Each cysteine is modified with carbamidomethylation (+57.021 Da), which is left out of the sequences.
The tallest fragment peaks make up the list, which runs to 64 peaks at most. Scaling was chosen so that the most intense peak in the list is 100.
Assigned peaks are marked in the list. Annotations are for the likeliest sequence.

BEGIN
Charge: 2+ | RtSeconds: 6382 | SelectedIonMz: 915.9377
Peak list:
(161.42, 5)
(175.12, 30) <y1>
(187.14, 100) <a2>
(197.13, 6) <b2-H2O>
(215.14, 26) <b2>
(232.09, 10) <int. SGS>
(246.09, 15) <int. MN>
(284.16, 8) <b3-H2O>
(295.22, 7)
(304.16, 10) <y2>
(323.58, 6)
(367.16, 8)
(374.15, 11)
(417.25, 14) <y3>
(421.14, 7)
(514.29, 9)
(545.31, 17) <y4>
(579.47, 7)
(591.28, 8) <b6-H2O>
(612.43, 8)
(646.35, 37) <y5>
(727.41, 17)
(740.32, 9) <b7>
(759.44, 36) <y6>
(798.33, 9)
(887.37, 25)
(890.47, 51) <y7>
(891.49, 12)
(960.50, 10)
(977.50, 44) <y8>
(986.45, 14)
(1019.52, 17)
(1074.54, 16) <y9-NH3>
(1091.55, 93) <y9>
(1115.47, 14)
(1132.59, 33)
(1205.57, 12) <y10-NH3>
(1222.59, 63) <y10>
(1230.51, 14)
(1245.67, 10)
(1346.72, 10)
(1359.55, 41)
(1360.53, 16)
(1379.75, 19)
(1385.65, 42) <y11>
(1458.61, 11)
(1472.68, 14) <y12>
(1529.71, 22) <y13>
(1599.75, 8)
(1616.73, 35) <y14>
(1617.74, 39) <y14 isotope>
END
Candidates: {"TLSGSYMNSMLTQIER": "almost certain, 99%"}
Chemical formula: C76H127N21O27S2
Mass error: -2.4 ppm
Bond coverage: 14 of 15
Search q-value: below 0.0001
Protein's organism: Homo sapiens
Order not shown by the fragments: T1-L2

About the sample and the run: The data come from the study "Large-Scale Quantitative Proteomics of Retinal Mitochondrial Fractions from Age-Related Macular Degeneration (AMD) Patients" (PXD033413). The sample is from Homo sapiens. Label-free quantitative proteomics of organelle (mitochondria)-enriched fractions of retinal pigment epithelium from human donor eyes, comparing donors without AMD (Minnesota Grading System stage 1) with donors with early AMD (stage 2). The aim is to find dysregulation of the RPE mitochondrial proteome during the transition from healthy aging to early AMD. Sample details: material: retinal pigment epithelium, organelle-enriched fraction; clinical group: no AMD (Minnesota Grading System stage 1). Proteolytic enzyme: trypsin. Spectrometer: Orbitrap Fusion Lumos.